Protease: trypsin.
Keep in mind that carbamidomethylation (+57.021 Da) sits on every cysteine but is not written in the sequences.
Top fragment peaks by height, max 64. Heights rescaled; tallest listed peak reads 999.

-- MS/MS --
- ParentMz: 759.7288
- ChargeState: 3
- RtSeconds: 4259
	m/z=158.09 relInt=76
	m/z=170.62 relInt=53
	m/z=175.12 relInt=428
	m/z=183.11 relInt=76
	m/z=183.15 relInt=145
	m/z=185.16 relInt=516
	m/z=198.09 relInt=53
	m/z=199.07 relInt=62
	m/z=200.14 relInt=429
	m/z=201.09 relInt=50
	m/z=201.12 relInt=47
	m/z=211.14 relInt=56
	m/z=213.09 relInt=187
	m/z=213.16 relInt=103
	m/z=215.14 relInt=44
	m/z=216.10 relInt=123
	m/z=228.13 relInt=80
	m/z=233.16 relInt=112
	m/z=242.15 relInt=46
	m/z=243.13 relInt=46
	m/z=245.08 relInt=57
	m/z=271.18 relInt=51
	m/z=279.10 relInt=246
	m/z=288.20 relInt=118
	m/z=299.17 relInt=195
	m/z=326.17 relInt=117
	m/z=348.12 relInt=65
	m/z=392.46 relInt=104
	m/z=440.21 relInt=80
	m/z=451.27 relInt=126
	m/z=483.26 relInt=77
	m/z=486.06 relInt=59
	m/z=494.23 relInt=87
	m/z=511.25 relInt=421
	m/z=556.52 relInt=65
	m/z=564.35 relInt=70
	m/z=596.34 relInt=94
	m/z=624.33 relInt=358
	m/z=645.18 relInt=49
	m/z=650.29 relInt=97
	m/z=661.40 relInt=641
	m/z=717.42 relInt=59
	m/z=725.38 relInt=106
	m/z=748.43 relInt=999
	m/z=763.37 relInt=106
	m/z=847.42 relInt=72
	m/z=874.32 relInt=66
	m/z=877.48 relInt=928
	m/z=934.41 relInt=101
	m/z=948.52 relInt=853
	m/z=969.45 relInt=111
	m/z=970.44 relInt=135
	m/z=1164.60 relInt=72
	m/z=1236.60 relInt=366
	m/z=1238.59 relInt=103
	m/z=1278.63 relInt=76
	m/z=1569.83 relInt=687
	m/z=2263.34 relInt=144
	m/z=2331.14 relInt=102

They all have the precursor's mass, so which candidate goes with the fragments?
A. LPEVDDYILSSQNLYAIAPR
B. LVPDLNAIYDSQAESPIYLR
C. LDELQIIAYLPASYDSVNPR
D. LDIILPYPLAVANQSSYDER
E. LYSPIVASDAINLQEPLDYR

It's B: LVPDLNAIYDSQAESPIYLR.

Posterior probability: 99%
Assignments: {"158.09": "y1-17", "175.12": "y1", "183.15": "internal-PI-28", "185.16": "a2", "198.09": "internal-SQ-18", "200.14": "internal-LN-28", "201.09": "internal-AE", "211.14": "internal-PI", "213.09": "internal-PD", "213.16": "b2", "216.10": "internal-SQ", "228.13": "internal-LN", "271.18": "y2-17", "279.10": "internal-YD", "288.20": "y2", "299.17": "internal-LNA", "326.17": "internal-PDL", "440.21": "internal-PDLN", "451.27": "y3", "511.25": "internal-PDLNA", "564.35": "y4", "624.33": "internal-PDLNAI", "661.40": "y5", "748.43": "y6", "877.48": "y7", "948.52": "y8", "1278.63": "y11"}